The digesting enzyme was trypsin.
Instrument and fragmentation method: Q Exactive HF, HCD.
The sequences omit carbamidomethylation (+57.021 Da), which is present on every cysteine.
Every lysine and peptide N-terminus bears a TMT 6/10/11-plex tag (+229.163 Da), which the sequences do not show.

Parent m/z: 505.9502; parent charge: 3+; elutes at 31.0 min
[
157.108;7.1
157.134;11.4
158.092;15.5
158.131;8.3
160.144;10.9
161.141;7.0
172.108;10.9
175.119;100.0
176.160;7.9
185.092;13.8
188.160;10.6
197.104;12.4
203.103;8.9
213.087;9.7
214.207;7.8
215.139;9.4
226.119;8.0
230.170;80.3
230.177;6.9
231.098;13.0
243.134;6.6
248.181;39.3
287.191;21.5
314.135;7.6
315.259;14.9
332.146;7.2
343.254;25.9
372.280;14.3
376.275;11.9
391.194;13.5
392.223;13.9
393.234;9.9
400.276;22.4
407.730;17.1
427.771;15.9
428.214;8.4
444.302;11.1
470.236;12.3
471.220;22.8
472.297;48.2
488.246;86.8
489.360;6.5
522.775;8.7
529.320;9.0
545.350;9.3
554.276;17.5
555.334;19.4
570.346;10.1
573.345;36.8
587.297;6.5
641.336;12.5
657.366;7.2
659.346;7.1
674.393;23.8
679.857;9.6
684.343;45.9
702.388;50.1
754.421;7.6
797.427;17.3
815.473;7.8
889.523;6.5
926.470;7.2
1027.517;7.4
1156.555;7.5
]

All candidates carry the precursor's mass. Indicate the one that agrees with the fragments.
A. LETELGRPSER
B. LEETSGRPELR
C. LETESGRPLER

(A)

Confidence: 0.99
Peak annotations: y(1) 175.119 | y(3) 391.194 | y(4) 488.246 | y(7)^2+ 407.730 | y(9)^2+ 522.775 | y(10)^2+ 587.297 | b(1) 343.254 | b(2) 472.297 | b(3) 573.345 | b(4) 702.388 | b(5) 815.473 | y(1)-18 157.108 | y(1)-17 158.092 | y(4)-18 470.236 | y(4)-17 471.220 | y(6)-17 684.343 | y(7)-17 797.427 | y(8)-17 926.470 | y(9)-17 1027.517 | y(10)-17 1156.555 | b(3)-18 555.334 | a(1) 315.259 | a(2) 444.302 | a(3) 545.350 | a(4) 674.393 | int PS 185.092 | int ET-28 203.103 | int ET-18 213.087 | int EL-28 215.139 | int ET 231.098 | int EL 243.134 | int PSE 314.135 | cleaved tag 230.170